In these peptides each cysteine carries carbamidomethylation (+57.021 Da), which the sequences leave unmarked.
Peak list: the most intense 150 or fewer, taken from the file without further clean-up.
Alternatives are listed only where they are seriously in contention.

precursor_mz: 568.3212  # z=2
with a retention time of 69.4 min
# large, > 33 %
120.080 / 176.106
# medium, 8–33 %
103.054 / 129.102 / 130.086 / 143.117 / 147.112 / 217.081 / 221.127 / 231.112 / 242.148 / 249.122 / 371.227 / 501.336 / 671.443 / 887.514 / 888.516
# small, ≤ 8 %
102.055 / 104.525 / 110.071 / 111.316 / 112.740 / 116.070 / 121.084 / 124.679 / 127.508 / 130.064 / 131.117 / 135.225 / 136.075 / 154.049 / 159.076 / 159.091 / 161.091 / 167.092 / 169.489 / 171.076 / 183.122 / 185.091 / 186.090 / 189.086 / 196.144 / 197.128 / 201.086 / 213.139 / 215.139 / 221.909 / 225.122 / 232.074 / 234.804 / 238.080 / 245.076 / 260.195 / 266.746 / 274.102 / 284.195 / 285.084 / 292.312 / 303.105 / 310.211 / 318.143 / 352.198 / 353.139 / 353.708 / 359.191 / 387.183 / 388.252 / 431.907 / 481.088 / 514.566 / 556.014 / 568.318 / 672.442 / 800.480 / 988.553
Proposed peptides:
* FTSEGILQIK (confidence 0.99)
Modified residues: none
Molecular formula: C52H86N12O16
Monoisotopic mass: 1134.6285 Da
Explained intensity: 67%
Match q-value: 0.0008
Observed mass: 1134.628 Da
Cleavage: one end was not made by the enzyme
Ions assigned: 102.055 is imm(E), 120.080 is imm(F), 121.084 is imm(F) 13C, 129.102 is y1-H2O, 130.086 is y1-NH3, 147.112 is y1, 161.091 is int(TS-CO), 171.076 is int(TS-H2O), 189.086 is int(TS), 217.081 is int(SE), 221.127 is a2, 231.112 is b2-H2O, 242.148 is int(LQ), 249.122 is b2, 260.195 is y2, 274.102 is int(SEG), 284.195 is int(GIL), 318.143 is b3-H2O, 371.227 is y3-NH3, 387.183 is int(SEGI), 388.252 is y3, 501.336 is y4, 568.318 is prec^2+, 671.443 is y6, 672.442 is y6 13C, 800.480 is y7, 887.514 is y8, 888.516 is y8 13C, 988.553 is y9

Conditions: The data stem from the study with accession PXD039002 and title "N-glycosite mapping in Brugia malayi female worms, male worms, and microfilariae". Sample organism: Brugia malayi. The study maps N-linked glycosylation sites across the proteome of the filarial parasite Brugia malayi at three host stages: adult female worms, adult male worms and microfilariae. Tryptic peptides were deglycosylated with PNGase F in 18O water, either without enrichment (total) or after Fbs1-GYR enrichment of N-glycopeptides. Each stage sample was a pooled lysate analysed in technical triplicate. For digestion, trypsin was used. These are HCD spectra acquired on Q Exactive.